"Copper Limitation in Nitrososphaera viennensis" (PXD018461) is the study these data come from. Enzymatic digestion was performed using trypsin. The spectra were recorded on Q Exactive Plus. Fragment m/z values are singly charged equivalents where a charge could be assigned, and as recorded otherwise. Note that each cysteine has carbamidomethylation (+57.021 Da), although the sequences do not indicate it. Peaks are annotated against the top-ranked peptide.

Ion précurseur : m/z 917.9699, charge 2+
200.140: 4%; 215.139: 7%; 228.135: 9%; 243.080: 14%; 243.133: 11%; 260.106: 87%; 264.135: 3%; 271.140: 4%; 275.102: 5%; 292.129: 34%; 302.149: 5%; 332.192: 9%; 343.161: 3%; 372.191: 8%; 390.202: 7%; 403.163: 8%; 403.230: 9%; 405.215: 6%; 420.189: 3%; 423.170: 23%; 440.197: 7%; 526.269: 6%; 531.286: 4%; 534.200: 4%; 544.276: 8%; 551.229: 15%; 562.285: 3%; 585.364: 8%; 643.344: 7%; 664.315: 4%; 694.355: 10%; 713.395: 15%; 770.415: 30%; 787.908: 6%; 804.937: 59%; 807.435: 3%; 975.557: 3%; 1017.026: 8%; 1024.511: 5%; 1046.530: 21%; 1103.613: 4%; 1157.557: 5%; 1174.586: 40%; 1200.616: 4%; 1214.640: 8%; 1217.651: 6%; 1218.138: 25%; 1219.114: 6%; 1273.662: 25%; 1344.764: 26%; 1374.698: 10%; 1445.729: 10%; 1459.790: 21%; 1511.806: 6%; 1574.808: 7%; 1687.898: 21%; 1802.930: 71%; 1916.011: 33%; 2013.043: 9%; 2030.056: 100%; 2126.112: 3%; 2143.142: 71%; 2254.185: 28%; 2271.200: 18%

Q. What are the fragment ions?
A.
  215.139 a2
  243.133 b2
  302.149 internal FGP
  343.161 internal QDV
  372.191 b3-H2O
  390.202 b3
  544.276 b5-H2O
  562.285 b5
  643.344 b6-H2O
  713.395 y6
  770.415 y7
  787.908 y14-H2O++
  1046.530 y9
  1157.557 y10-NH3
  1174.586 y10
  1273.662 y11
  1374.698 y12
  1445.729 y13
  1574.808 y14-H2O
  1687.898 y15-H2O

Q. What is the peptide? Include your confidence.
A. {"ELFATVQEFGPQDVVR": 0.99}

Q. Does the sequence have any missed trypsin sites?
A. Zero missed sites.

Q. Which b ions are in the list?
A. b2, b3 and b5.

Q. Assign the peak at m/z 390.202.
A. The signal at m/z 390.202 corresponds to b3, namely the first 3 residues (ELF), charge 1+.

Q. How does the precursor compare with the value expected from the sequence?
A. We calculate m/z 917.9703, so the error is -0.5 ppm.